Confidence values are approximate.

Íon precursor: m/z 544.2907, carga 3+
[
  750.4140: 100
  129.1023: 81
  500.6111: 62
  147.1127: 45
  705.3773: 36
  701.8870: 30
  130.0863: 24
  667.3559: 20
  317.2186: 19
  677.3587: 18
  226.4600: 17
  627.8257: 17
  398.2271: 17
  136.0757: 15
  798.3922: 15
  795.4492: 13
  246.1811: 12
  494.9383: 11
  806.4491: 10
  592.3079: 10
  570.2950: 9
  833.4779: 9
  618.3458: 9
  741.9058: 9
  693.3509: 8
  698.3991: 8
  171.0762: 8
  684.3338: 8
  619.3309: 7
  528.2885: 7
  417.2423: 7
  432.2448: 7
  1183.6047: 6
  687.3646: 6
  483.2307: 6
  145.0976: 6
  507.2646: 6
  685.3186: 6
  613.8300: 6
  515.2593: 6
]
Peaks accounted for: {"y(1)+ +K": 147.1127, "y(2)+ +V": 246.1811, "y(3)+ +A": 317.2186, "y(4)+ +D": 432.2448, "y(6)+ +SV": 618.3458, "y(7)+ +S": 705.3773, "y(8)+ +K": 833.4779, "y(8)++": 417.2423, "y(14)++": 701.8870, "y(15)++ +P": 750.4140, "y(15)+++": 500.6111, "b(8)+": 798.3922, "b(10)++ +KS": 507.2646, "b(14)++": 693.3509, "y(1)-H2O+": 129.1023, "y(1)-NH3+": 130.0863, "y(7)-H2O+": 687.3646, "y(15)-NH3++": 741.9058, "b(14)-H2O++": 684.3338, "internal-PGGRD": 483.2307}
Candidate: MPGGRDALKSSVDAVK 99%
Mods: none | Mass error: -0.3 ppm | Explained intensity: 70% | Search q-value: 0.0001 | From protein: Collagen alpha-1(VI) chain (COL6A1, P12109) | Precursor neutral mass: 1629.850 Da | Order taken from the database: G3-L8, S11-V12

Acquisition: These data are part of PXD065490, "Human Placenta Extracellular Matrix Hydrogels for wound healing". Sample species: Homo sapiens. The sample: material: decellularized placental extracellular matrix. The peptides come from proteins digested with trypsin. Which instrument? Orbitrap Exploris 480.